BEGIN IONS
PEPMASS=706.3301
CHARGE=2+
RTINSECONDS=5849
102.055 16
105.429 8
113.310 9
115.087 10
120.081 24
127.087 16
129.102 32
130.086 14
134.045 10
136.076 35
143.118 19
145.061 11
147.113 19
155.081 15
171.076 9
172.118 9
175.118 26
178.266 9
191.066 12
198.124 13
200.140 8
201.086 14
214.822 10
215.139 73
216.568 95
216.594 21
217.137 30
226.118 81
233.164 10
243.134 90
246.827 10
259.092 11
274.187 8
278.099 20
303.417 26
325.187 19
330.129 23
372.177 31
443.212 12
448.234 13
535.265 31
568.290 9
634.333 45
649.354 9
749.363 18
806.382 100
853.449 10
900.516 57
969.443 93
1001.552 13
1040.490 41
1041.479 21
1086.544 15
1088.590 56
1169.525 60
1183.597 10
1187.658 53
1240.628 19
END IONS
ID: IEEAYGDVSGLCR (confidence 0.99)
Modifications: none
Molecular formula: C59H94N16O22S
Cleavages seen: 9 of 12
Residues the ladder does not order: I1-E2, G10-C12
Fragment ions: {"102.06": "E immonium", "136.08": "Y immonium", "145.06": "internal SG", "175.12": "y1", "201.09": "internal EA", "215.14": "a2", "243.13": "b2", "259.09": "internal EE", "330.13": "internal EEA", "372.18": "b3", "443.21": "b4", "448.23": "y4", "535.27": "y5", "634.33": "y6", "749.36": "y7", "806.38": "y8", "969.44": "y9", "1040.49": "y10", "1169.53": "y11"}

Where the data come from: Biological source: Homo sapiens. The protease used was trypsin. Data were collected with HCD fragmentation on Q Exactive HF.